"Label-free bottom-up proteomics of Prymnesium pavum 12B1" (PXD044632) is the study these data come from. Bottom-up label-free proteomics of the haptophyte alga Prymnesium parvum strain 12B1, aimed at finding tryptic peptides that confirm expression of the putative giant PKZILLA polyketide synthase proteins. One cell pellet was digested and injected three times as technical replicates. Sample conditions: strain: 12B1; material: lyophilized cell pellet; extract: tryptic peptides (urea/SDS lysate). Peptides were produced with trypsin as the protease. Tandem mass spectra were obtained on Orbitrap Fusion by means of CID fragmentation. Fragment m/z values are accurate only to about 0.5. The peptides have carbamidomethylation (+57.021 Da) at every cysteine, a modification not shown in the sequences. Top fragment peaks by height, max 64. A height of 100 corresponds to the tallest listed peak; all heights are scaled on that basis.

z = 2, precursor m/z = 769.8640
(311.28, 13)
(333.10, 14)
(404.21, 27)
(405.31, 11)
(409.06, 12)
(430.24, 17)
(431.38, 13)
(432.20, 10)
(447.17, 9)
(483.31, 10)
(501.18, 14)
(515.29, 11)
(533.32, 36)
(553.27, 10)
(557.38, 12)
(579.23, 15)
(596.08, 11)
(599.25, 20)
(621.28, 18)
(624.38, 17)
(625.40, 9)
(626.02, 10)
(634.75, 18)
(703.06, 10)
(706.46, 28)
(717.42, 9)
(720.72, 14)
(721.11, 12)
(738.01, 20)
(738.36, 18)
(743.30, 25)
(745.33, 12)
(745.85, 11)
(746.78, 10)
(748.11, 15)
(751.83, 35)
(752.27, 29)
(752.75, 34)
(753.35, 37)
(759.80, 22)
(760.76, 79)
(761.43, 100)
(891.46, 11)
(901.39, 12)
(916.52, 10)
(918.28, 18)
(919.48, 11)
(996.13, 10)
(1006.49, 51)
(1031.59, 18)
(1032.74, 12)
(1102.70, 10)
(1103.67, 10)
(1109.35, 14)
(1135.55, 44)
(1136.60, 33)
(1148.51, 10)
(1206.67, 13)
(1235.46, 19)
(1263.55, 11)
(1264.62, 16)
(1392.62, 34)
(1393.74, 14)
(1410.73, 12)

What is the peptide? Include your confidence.
TGMFALNRDEAGEK
Confidence: 0.99

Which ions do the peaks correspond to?
333.10: y3
404.21: y4
515.29: y5-H2O
533.32: y5
621.28: b6
717.42: b7-H2O
760.76: precursor-H2O 2+
891.46: b8
901.39: y8-NH3
1006.49: b9
1031.59: y9
1032.74: y9 M+1
1102.70: y10
1135.55: b10
1136.60: b10 M+1
1206.67: b11
1263.55: b12
1392.62: b13
1393.74: b13 M+1

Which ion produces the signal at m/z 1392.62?
The peak at m/z 1392.62 is b13: the first 13 residues (TGMFALNRDEAGE), charge 1+.